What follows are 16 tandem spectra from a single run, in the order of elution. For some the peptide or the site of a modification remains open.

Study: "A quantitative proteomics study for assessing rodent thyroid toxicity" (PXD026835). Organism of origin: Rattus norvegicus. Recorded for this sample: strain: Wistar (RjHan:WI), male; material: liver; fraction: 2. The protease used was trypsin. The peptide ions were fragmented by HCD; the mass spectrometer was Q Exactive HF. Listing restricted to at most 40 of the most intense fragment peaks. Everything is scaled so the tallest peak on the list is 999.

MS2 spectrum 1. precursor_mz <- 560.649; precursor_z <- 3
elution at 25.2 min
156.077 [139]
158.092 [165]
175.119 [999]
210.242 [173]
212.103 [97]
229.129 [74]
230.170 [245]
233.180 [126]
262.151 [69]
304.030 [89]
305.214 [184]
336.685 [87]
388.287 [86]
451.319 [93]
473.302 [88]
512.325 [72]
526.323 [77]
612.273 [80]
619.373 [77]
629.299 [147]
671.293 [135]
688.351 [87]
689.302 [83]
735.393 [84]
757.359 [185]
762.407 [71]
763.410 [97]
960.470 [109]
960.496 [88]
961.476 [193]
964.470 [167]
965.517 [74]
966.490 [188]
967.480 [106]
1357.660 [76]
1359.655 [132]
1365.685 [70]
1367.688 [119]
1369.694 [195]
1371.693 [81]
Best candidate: (tmtpro)-K(tmtpro)GEGAPNQN(deam)R
Confidence in the match: uncertain
Competing matches: -
Observed mass: 1678.925 Da
Annotation:
* 158.092 = y1-NH3+
* 175.119 = y1+
* 305.214 = intact tag
* 526.323 = b5++
* 612.273 = y5-NH3+
* 629.299 = y5+
* 757.359 = y7+

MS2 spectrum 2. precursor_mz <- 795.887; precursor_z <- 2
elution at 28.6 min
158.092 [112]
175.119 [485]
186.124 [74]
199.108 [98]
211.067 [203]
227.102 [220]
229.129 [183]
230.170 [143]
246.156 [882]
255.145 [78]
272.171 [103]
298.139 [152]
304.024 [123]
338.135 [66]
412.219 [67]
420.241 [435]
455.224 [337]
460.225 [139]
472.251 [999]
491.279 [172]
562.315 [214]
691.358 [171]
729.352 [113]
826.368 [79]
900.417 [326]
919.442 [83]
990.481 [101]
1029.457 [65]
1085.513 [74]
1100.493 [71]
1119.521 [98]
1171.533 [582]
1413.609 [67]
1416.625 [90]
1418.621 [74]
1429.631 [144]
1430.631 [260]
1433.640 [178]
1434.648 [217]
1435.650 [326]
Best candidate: (tmtpro)-DAAEGNGAEPEAR
Confidence in the match: secure
Competing matches: -
Modified residues: a TMTpro tag on the N-terminus
Formula: C58[13C]7H104N18[15N]2O26
Monoisotopic mass: 1589.7606 Da
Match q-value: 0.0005
Observed mass: 1589.759 Da
Annotation:
* 158.092 = y1-NH3+
* 175.119 = y1+
* 199.108 = internal EP-CO
* 227.102 = internal EP
* 229.129 = y2-NH3+
* 246.156 = y2+
* 298.139 = internal AEP
* 420.241 = b1+
* 455.224 = y4-NH3+
* 472.251 = y4+
* 491.279 = b2+
* 562.315 = b3+
* 691.358 = b4+
* 729.352 = y7+
* 826.368 = y8-NH3+
* 900.417 = y9+
* 919.442 = b7+
* 990.481 = b8+
* 1029.457 = y10+
* 1100.493 = y11+
* 1119.521 = b9+
* 1171.533 = y12+

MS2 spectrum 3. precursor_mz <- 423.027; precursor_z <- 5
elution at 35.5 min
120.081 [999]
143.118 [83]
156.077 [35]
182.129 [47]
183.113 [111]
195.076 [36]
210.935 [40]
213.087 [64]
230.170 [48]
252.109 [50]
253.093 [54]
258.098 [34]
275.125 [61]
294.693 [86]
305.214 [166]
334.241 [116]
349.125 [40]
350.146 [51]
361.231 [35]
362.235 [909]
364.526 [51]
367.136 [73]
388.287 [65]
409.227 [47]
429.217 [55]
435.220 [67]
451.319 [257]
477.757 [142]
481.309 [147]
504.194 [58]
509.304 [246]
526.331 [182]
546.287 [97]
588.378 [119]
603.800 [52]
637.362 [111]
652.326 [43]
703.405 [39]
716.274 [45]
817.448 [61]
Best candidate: (tmtpro)-GFQVAPDHHNDHK(tmtpro) via the M+1 peak
Confidence in the match: secure
Competing matches: -
Modified residues: a TMTpro tag on the N-terminus and a TMTpro tag on K13
Formula: C81[13C]14H142N24[15N]4O26
Monoisotopic mass: 2109.1001 Da
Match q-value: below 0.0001
Observed mass: 2110.099 Da (M+1 peak)
Annotation:
* 120.081 = imm F
* 213.087 = internal PD
* 252.109 = internal HN
* 253.093 = internal DH
* 275.125 = internal HH
* 294.693 = y2++
* 305.214 = intact tag
* 334.241 = a1+
* 350.146 = internal PDH
* 362.235 = b1+
* 364.526 = y6+++
* 367.136 = internal HND
* 409.227 = y4++
* 435.220 = y8+++
* 451.319 = y1+
* 477.757 = y5++
* 481.309 = a2+
* 504.194 = internal DHHN
* 509.304 = b2+
* 546.287 = y6++
* 588.378 = y2+
* 603.800 = y7++
* 637.362 = b3+
* 652.326 = y8++
* 703.405 = y3+
* 716.274 = internal PDHHND
* 817.448 = y4+

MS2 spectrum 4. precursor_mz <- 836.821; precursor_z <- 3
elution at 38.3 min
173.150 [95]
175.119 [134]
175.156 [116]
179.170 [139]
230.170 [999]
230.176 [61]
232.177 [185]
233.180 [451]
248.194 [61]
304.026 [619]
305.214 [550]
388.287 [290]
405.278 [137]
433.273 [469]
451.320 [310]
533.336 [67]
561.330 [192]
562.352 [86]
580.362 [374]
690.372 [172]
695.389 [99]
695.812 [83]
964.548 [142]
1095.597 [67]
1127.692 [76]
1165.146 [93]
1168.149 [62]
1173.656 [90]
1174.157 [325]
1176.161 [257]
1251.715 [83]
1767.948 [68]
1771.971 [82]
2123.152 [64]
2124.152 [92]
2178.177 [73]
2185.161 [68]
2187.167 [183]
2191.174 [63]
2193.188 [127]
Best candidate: (tmtpro)-QQEK(tmtpro)EEK(tmtpro)DEK(tmtpro) via the M+1 peak
Confidence in the match: secure
Competing matches: -
Modified residues: a TMTpro tag on the N-terminus, a TMTpro tag on K4, a TMTpro tag on K7 and a TMTpro tag on K10
Formula: C84[13C]28H187N19[15N]8O35
Monoisotopic mass: 2506.4385 Da
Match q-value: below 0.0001
Observed mass: 2507.441 Da (M+1 peak)
Annotation:
* 305.214 = intact tag
* 405.278 = a1+
* 433.273 = b1+
* 451.320 = y1+
* 533.336 = a2+
* 561.330 = b2+
* 562.352 = y2-H2O+
* 580.362 = y2+
* 690.372 = b3+
* 695.389 = y3+
* 964.548 = b8++
* 1127.692 = y4+
* 1251.715 = b5+

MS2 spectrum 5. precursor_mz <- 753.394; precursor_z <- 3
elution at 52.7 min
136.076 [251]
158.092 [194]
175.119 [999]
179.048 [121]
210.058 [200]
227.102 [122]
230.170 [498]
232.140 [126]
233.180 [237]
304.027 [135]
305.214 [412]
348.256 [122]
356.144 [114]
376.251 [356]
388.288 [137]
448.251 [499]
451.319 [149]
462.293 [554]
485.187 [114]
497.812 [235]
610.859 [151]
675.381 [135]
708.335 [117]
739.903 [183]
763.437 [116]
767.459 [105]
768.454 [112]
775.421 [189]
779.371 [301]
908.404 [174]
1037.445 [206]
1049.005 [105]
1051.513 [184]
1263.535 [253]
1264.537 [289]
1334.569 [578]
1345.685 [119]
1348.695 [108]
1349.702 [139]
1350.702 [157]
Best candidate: (tmtpro)-AK(tmtpro)DAPEEEAMESSVR via the M+1 peak
Confidence in the match: secure
Competing matches: -
Modified residues: a TMTpro tag on the N-terminus and a TMTpro tag on K2
Formula: C82[13C]14H159N21[15N]4O34S
Monoisotopic mass: 2256.1553 Da
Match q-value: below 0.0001
Observed mass: 2257.160 Da (M+1 peak)
Annotation:
* 158.092 = y1-NH3+
* 175.119 = y1+
* 227.102 = internal PE
* 305.214 = intact tag
* 348.256 = a1+
* 356.144 = internal PEE
* 376.251 = b1+
* 448.251 = y4+
* 462.293 = b3++
* 485.187 = internal PEEE
* 497.812 = b4++
* 610.859 = b6++
* 675.381 = b7++
* 708.335 = y6+
* 739.903 = b8++
* 775.421 = b9++
* 779.371 = y7+

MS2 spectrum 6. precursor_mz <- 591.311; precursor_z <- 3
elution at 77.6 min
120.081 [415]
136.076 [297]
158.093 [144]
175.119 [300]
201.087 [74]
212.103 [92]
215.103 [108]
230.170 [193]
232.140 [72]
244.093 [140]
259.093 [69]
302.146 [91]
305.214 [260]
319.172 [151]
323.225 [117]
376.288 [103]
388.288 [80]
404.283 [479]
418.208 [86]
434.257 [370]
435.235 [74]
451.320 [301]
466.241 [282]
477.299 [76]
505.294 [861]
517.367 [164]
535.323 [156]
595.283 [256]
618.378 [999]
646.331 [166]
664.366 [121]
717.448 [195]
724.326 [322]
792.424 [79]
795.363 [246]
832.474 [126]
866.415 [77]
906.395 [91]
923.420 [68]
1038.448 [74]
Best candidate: (tmtpro)-VMEQLGYPNPYR via the M+1 peak
Confidence in the match: secure
Competing matches: -
Modified residues: a TMTpro tag on the N-terminus
Formula: C74[13C]7H124N18[15N]2O22S
Monoisotopic mass: 1769.9095 Da
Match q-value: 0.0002
Observed mass: 1770.911 Da (M+1 peak)
Annotation:
* 136.076 = imm Y
* 158.093 = y1-NH3+
* 175.119 = y1+
* 305.214 = intact tag
* 376.288 = a1+
* 404.283 = b1+
* 418.208 = y3-NH3+
* 435.235 = y3+
* 535.323 = b2+
* 646.331 = y5+
* 664.366 = b3+
* 792.424 = b4+
* 866.415 = y7+

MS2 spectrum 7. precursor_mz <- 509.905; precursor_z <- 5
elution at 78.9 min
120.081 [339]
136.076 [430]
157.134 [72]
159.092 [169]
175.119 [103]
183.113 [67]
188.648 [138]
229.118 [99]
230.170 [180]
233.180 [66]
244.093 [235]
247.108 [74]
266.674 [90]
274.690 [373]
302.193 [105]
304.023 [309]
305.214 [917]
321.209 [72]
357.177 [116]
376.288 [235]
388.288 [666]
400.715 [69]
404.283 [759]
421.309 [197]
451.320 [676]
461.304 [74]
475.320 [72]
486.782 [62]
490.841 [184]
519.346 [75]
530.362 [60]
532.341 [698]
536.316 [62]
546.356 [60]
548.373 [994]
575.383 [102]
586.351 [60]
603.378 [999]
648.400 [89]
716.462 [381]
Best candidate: (tmtpro)-VQALLDQYNSQK(tmtpro)PK(tmtpro) via the M+1 peak
Confidence in the match: secure
Competing matches: -
Modified residues: a TMTpro tag on the N-terminus, a TMTpro tag on K12 and a TMTpro tag on K14
Formula: C96[13C]21H193N23[15N]6O32
Monoisotopic mass: 2543.4893 Da
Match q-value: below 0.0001
Observed mass: 2544.489 Da (M+1 peak)
Annotation:
* 136.076 = imm Y
* 229.118 = internal LD
* 244.093 = internal DQ
* 274.690 = y2++
* 305.214 = intact tag
* 357.177 = internal LDQ
* 376.288 = a1+
* 404.283 = b1+
* 451.320 = y1+
* 490.841 = y3++
* 530.362 = y2-H2O+
* 532.341 = b2+
* 546.356 = y4-NH3++
* 548.373 = y2+
* 575.383 = a3+
* 586.351 = b3-NH3+
* 603.378 = b3+
* 648.400 = internal SQK(tmtpro)
* 716.462 = b4+

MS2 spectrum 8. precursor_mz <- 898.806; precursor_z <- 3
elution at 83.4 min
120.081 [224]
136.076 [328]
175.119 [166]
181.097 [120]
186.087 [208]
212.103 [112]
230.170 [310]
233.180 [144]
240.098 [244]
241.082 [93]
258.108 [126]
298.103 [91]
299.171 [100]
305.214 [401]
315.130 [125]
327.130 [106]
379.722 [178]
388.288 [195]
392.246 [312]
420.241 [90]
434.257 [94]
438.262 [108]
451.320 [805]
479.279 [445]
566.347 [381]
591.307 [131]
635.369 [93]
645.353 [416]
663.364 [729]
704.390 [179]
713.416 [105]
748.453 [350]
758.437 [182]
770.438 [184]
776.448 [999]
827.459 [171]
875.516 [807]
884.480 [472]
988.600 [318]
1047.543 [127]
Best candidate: (tmtpro)-SSPSIVLGQEQDTYGGGFDK(tmtpro) via the M+1 peak
Confidence in the match: secure
Competing matches: -
Modified residues: a TMTpro tag on the N-terminus and a TMTpro tag on K20
Formula: C106[13C]14H187N25[15N]4O40
Monoisotopic mass: 2692.3841 Da
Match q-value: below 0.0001
Observed mass: 2693.396 Da (M+1 peak)
Annotation:
* 120.081 = imm F
* 136.076 = imm Y
* 186.087 = internal GQ
* 240.098 = internal QE-H2O
* 258.108 = internal QE
* 299.171 = internal LGQ
* 305.214 = intact tag
* 315.130 = internal GQE
* 392.246 = b1+
* 451.320 = y1+
* 479.279 = b2+
* 566.347 = y2+
* 635.369 = a4+
* 645.353 = b4-H2O+
* 663.364 = b4+
* 713.416 = y3+
* 748.453 = a5+
* 758.437 = b5-H2O+
* 770.438 = y4+
* 776.448 = b5+
* 827.459 = y5+
* 875.516 = b6+
* 884.480 = y6+
* 988.600 = b7+
* 1047.543 = y7+

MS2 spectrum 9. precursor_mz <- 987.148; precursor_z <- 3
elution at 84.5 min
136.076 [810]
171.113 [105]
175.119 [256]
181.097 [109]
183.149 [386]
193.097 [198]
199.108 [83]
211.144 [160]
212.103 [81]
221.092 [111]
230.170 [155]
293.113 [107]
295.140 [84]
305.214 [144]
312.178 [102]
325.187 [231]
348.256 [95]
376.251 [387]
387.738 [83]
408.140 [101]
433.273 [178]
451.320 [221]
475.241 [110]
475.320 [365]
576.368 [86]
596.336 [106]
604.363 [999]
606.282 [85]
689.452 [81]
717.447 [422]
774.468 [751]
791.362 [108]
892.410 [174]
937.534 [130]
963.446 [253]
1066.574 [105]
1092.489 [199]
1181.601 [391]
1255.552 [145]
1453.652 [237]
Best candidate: (tmtpro)-AVEIGYEDPINPTYEATNAMYHR via the M+1 peak
Confidence in the match: secure
Competing matches: -
Modified residues: a TMTpro tag on the N-terminus
Formula: C125[13C]7H197N31[15N]2O42S
Monoisotopic mass: 2957.4190 Da
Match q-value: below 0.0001
Observed mass: 2958.422 Da (M+1 peak)
Annotation:
* 136.076 = imm Y
* 171.113 = internal IG
* 175.119 = y1+
* 181.097 = internal PT-H2O
* 183.149 = internal PI-CO
* 193.097 = internal GY-CO
* 199.108 = internal PT
* 211.144 = internal PI
* 212.103 = internal NP
* 221.092 = internal GY
* 293.113 = internal YE
* 305.214 = intact tag
* 312.178 = y2+
* 325.187 = internal PIN
* 348.256 = a1+
* 376.251 = b1+
* 408.140 = internal YED
* 475.241 = y3+
* 475.320 = b2+
* 576.368 = a3+
* 604.363 = b3+
* 606.282 = y4+
* 689.452 = a4+
* 717.447 = b4+
* 774.468 = b5+
* 791.362 = y6+
* 892.410 = y7+
* 937.534 = b6+
* 963.446 = y8+
* 1066.574 = b7+
* 1092.489 = y9+
* 1181.601 = b8+
* 1255.552 = y10+
* 1453.652 = y12+

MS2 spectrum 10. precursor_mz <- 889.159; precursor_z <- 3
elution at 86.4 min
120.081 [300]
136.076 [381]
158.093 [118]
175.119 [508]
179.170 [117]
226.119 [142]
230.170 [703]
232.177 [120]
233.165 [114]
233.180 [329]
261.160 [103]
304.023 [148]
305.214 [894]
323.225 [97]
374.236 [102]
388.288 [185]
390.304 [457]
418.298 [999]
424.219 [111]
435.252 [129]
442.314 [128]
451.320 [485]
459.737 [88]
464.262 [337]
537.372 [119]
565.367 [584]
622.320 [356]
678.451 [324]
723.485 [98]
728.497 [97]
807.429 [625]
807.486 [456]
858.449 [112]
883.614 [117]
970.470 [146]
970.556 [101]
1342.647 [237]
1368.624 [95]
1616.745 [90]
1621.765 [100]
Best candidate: (tmtpro)-LFLEYTDTSYEDK(tmtpro)K(tmtpro) via the M+1 peak
Confidence in the match: secure
Competing matches: -
Modified residues: a TMTpro tag on the N-terminus, a TMTpro tag on K13 and a TMTpro tag on K14
Formula: C104[13C]21H193N19[15N]6O37
Monoisotopic mass: 2663.4516 Da
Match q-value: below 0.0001
Observed mass: 2664.455 Da (M+1 peak)
Annotation:
* 120.081 = imm F
* 136.076 = imm Y
* 233.165 = internal FL-CO
* 261.160 = internal FL
* 305.214 = intact tag
* 390.304 = a1+
* 418.298 = b1+
* 442.314 = y2++
* 451.320 = y1+
* 537.372 = a2+
* 565.367 = b2+
* 678.451 = b3+
* 807.486 = b4+
* 883.614 = y2+
* 970.556 = b5+

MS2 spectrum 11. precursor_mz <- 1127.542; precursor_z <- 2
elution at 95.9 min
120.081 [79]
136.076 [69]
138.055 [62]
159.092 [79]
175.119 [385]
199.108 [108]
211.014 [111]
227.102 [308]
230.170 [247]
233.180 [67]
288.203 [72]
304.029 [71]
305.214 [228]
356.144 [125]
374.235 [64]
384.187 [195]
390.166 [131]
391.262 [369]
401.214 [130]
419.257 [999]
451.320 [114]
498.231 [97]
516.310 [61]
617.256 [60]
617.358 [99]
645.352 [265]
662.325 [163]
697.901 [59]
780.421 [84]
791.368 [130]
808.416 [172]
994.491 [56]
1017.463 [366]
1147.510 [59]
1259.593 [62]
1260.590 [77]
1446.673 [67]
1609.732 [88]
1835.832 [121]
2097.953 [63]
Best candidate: (tmtpro)-NPEYWLEPEEFNPER via the M+1 peak
Confidence in the match: secure
Competing matches: -
Modified residues: a TMTpro tag on the N-terminus
Formula: C97[13C]7H146N22[15N]2O32
Monoisotopic mass: 2252.0711 Da
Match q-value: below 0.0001
Observed mass: 2253.069 Da (M+1 peak)
Annotation:
* 120.081 = imm F
* 136.076 = imm Y
* 159.092 = imm W
* 175.119 = y1+
* 199.108 = internal PE-CO
* 227.102 = internal PE
* 305.214 = intact tag
* 356.144 = internal EPE
* 384.187 = y3-NH3+
* 390.166 = internal PEY
* 391.262 = a1+
* 401.214 = y3+
* 419.257 = b1+
* 498.231 = y4-NH3+
* 516.310 = b2+
* 617.256 = internal PEEFN
* 617.358 = a3+
* 645.352 = b3+
* 662.325 = y5+
* 780.421 = a4+
* 791.368 = y6+
* 808.416 = b4+
* 994.491 = b5+
* 1017.463 = y8+
* 1259.593 = y10+
* 1260.590 = y10+ isotope
* 1835.832 = b12-NH3+

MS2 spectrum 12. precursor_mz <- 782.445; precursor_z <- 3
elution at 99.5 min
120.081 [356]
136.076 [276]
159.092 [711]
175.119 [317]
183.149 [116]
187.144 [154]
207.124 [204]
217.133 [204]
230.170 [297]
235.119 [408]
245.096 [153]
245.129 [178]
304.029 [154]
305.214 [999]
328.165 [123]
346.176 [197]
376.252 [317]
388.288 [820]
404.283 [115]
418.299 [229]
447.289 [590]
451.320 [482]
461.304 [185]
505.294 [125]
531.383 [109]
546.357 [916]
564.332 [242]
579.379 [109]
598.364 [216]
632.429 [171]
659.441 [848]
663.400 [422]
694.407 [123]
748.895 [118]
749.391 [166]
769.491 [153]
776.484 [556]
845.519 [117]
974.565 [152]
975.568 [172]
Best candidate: (tmtpro)-GTTVLPMLSSVM(ox)LDQK(tmtpro) via the M+1 peak
Confidence in the match: uncertain
Competing matches: (tmtpro)-GTTVLPM(ox)LSSVMLDQK(tmtpro) via the M+1 peak, outside chance
Observed mass: 2344.313 Da (M+1 peak)
Annotation (first sequence):
* 305.214 = intact tag
* 451.320 = y1+
* 564.332 = b3+
* 579.379 = y2+
* 663.400 = b4+
* 694.407 = y3+
* 776.484 = b5+

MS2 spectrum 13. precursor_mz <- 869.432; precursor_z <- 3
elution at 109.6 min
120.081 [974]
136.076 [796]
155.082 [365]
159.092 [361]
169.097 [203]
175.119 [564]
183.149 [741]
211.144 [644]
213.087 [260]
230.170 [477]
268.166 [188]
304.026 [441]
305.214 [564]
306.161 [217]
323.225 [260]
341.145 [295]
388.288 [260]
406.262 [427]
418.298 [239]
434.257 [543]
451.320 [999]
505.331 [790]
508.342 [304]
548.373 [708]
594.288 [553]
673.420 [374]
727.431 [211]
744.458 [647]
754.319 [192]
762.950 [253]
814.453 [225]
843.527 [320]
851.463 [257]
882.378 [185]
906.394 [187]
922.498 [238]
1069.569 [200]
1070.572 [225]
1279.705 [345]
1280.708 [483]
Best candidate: (tmtpro)-EC(cam)C(cam)QSNLEPLFAGYIETLR via the M+2 peak
Confidence in the match: secure
Competing matches: -
Modified residues: a TMTpro tag on the N-terminus, carbamidomethylation on C2 and carbamidomethylation on C3
Formula: C107[13C]7H179N27[15N]2O36S2
Monoisotopic mass: 2603.2685 Da
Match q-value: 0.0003
Observed mass: 2605.274 Da (M+2 peak)
Annotation:
* 120.081 = imm F
* 136.076 = imm Y
* 175.119 = y1+
* 305.214 = intact tag
* 406.262 = a1+
* 434.257 = b1+
* 594.288 = b2+
* 754.319 = b3+
* 851.463 = y7+
* 882.378 = b4+
* 922.498 = y8+
* 1069.569 = y9+
* 1070.572 = y9+ isotope
* 1279.705 = y11+
* 1280.708 = y11+ isotope

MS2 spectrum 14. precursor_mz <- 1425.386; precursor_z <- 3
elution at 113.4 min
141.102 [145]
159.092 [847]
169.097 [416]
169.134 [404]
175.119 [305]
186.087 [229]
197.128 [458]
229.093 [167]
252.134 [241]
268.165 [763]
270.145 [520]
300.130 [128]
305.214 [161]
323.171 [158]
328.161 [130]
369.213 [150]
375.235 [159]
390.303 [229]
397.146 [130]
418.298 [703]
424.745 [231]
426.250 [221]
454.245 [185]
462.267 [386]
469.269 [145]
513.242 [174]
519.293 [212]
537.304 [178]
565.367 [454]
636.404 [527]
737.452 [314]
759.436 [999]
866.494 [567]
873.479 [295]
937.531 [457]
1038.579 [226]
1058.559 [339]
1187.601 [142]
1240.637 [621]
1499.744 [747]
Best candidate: (tmtpro)-LFATEATSDWLNANNVPATPVAWPSQEGQNPSLSSIR via the M+1 peak
Confidence in the match: uncertain
Competing matches: (tmtpro)-LFATEATSDWLN(deam)ANNVPATPVAWPSQEGQNPSLSSIR, outside chance; (tmtpro)-LFATEATSDWLNAN(deam)NVPATPVAWPSQEGQNPSLSSIR, outside chance; (tmtpro)-LFATEATSDWLNANN(deam)VPATPVAWPSQEGQNPSLSSIR, outside chance
Observed mass: 4273.136 Da (M+1 peak)
Annotation (first sequence):
* 141.102 = internal PA-CO
* 159.092 = imm W
* 169.097 = internal PA
* 169.134 = internal VP-CO
* 175.119 = y1+
* 186.087 = internal NA
* 197.128 = internal VP
* 229.093 = internal NN
* 252.134 = internal PAT-H2O
* 268.165 = internal VPA
* 270.145 = internal PAT
* 300.130 = internal NAN
* 305.214 = intact tag
* 328.161 = internal NNV
* 369.213 = internal VPAT
* 375.235 = y3+
* 390.303 = a1+
* 418.298 = b1+
* 454.245 = internal PVAW
* 462.267 = y4+
* 537.304 = internal PATPVA
* 565.367 = b2+
* 636.404 = b3+
* 737.452 = b4+
* 759.436 = y7+
* 866.494 = b5+
* 873.479 = y8+
* 937.531 = b6+
* 1038.579 = b7+
* 1058.559 = y10+
* 1187.601 = y11+
* 1240.637 = b9+
* 1499.744 = y14+

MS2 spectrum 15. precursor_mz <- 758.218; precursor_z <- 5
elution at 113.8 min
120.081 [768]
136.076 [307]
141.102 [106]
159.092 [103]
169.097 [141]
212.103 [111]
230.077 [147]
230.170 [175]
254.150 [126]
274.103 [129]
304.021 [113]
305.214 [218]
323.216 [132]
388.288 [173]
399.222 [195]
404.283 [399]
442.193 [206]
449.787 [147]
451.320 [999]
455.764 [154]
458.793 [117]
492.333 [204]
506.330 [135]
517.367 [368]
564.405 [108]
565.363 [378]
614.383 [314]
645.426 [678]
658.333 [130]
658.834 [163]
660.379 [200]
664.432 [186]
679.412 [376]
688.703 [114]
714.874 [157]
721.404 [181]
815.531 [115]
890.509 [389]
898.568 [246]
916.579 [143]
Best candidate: (tmtpro)-AFHHLLQTLNRPDSELQLNTGN(deam)GLFVNK(tmtpro) via the M+1 peak
Confidence in the match: uncertain
Competing matches: (tmtpro)-AFHHLLQTLNRPDSELQLN(deam)TGNGLFVNK(tmtpro) via the M+1 peak, outside chance; (tmtpro)-AFHHLLQTLN(deam)RPDSELQLNTGNGLFVNK(tmtpro) via the M+1 peak, outside chance
Observed mass: 3786.054 Da (M+1 peak)
Annotation (first sequence):
* 120.081 = imm F
* 230.077 = internal GN(deam)G
* 274.103 = internal TGN(deam)
* 305.214 = intact tag
* 399.222 = b4++
* 451.320 = y1+
* 455.764 = b5++
* 565.363 = y2+
* 660.379 = b3+
* 664.432 = y3+
* 688.703 = b15+++

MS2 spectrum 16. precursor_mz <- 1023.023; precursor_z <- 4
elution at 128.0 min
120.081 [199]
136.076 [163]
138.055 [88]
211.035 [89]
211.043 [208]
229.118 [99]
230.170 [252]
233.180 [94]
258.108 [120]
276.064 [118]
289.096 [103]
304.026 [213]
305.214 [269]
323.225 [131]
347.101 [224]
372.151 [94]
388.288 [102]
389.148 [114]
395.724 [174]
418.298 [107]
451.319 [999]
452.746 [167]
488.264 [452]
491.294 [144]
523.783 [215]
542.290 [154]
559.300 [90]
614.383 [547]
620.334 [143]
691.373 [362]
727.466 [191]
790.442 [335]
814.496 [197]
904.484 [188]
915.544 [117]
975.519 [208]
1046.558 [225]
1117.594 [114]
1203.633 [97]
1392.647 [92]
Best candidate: (tmtpro)-WEAVNAAAC(cam)DLAQEVADGGAALVAGGIC(cam)QTSLYK(tmtpro) via the M+1 peak
Confidence in the match: probable
Competing matches: -
Modified residues: a TMTpro tag on the N-terminus, carbamidomethylation on C9, carbamidomethylation on C28 and a TMTpro tag on K34
Formula: C165[13C]14H285N43[15N]4O57S2
Monoisotopic mass: 4087.0640 Da
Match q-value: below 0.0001
Observed mass: 4088.063 Da (M+1 peak)
Annotation:
* 136.076 = imm Y
* 229.118 = internal DL
* 258.108 = internal QE
* 276.064 = internal C(cam)D
* 289.096 = internal C(cam)Q
* 305.214 = intact tag
* 347.101 = internal AC(cam)D
* 389.148 = internal C(cam)DL
* 451.319 = y1+
* 491.294 = b1+
* 614.383 = y2+
* 620.334 = b2+
* 691.373 = b3+
* 727.466 = y3+
* 790.442 = b4+
* 814.496 = y4+
* 904.484 = b5+
* 915.544 = y5+
* 975.519 = b6+
* 1046.558 = b7+
* 1117.594 = b8+
* 1203.633 = y7+
* 1392.647 = b10+